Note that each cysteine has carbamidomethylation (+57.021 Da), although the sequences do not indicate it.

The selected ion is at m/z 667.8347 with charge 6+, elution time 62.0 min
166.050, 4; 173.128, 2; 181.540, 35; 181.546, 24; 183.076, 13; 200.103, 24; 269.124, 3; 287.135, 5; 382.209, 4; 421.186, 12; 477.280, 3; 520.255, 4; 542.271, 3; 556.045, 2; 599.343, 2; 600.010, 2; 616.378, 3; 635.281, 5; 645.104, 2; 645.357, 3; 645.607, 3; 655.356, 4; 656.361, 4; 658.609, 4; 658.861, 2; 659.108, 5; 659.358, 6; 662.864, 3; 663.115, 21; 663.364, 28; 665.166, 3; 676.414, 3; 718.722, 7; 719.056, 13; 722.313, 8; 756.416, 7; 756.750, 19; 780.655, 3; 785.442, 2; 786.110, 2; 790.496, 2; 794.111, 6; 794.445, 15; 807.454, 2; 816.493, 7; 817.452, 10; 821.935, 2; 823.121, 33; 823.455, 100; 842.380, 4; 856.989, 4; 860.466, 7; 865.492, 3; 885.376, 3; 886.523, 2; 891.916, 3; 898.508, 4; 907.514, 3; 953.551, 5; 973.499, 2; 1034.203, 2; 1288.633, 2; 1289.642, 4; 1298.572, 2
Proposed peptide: YQIHIPLPPKIDPTVTM(ox)MQVEEKPDVTYSDVGGCK (low) or YQIHIPLPPKIDPTVTMM(ox)QVEEKPDVTYSDVGGCK (low)
Source protein: 26S proteasome regulatory subunit 7 (PSMC2, P35998)
Assignments (first sequence):
166.050, 4 = ?; 173.128, 2 = ?; 181.540, 35 = ?; 181.546, 24 = ?; 183.076, 13 = ?; 200.103, 24 = ?; 269.124, 3 = ?; 287.135, 5 = ?; 382.209, 4 = ?; 421.186, 12 = y4; 477.280, 3 = ?; 520.255, 4 = y5; 542.271, 3 = b4; 556.045, 2 = ?; 599.343, 2 = ?; 600.010, 2 = ?; 616.378, 3 = ?; 635.281, 5 = y6; 645.104, 2 = ?; 645.357, 3 = ?; 645.607, 3 = ?; 655.356, 4 = b5; 656.361, 4 = ?; 658.609, 4 = ?; 658.861, 2 = ?; 659.108, 5 = ?; 659.358, 6 = ?; 662.864, 3 = ?; 663.115, 21 = ?; 663.364, 28 = ?; 665.166, 3 = ?; 676.414, 3 = ?; 718.722, 7 = ?; 719.056, 13 = ?; 722.313, 8 = y7; 756.416, 7 = ?; 756.750, 19 = ?; 780.655, 3 = ?; 785.442, 2 = ?; 786.110, 2 = ?; 790.496, 2 = ?; 794.111, 6 = ?; 794.445, 15 = ?; 807.454, 2 = b14++; 816.493, 7 = ?; 817.452, 10 = ?; 821.935, 2 = ?; 823.121, 33 = ?; 823.455, 100 = ?; 842.380, 4 = y15++; 856.989, 4 = b15++; 860.466, 7 = ?; 865.492, 3 = b7; 885.376, 3 = y8; 886.523, 2 = ?; 891.916, 3 = y16++; 898.508, 4 = b16-H2O++; 907.514, 3 = b16++; 953.551, 5 = ?; 973.499, 2 = ?; 1034.203, 2 = ?; 1288.633, 2 = ?; 1289.642, 4 = ?; 1298.572, 2 = ?

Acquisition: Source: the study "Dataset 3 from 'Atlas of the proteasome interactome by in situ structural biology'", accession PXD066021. The sample was taken from Homo sapiens. The sample: strain: HCT116; material: cells; genotype: RPN11 biotin-TEV tagged knock-in; treatment: in situ SDA UV crosslinking. Proteins were cut into peptides with trypsin. The mass spectrometer used for acquisition was Orbitrap Eclipse.